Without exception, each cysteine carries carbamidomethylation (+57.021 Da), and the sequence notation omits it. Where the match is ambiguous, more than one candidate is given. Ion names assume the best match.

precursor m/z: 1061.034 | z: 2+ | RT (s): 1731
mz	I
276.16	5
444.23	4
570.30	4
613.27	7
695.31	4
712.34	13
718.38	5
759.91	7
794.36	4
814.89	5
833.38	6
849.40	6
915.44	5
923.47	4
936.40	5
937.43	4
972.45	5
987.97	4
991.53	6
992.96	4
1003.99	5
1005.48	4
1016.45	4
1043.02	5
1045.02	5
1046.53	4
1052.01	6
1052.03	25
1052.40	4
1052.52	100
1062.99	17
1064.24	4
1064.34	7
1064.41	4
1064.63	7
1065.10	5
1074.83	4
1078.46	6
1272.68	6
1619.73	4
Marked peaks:
276.16: y2
613.27: b5
695.31: b6-17
712.34: b6
849.40: b7
923.47: b17^2
1052.03: precursor-18^2
1052.52: precursor-17^2
1272.68: y12
1619.73: b15
Possible peptides:
#1 QHFEAVHSGTPVTNNLLEK (50%)

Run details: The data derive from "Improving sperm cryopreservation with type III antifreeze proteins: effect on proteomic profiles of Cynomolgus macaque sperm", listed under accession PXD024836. Experimental condition: organism: Macaca fascicularis; material: sperm. Protein cleavage by trypsin. Instrument used: timsTOF Pro.